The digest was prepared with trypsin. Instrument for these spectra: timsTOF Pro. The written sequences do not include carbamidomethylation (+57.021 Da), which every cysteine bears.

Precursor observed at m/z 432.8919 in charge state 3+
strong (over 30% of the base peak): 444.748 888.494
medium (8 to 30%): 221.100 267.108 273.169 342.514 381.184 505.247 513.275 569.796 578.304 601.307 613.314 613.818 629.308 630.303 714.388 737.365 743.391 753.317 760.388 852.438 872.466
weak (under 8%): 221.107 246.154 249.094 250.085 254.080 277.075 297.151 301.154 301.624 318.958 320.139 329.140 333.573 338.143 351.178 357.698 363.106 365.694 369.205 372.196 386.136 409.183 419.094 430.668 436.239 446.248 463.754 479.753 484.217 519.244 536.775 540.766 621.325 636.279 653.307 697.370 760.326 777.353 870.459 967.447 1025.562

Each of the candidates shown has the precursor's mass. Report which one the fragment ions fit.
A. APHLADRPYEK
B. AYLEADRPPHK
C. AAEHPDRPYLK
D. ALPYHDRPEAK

C; AAEHPDRPYLK.

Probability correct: 0.95
Annotation:
mz,ion
338.143,AEH internal
381.184,a4
409.183,b4
436.239,y7-NH3^2
444.748,y7^2
513.275,y8^2
519.244,b9^2
613.314,y10^2
613.818,y10^2+i
760.326,b7-NH3
777.353,b7
888.494,y7
1025.562,y8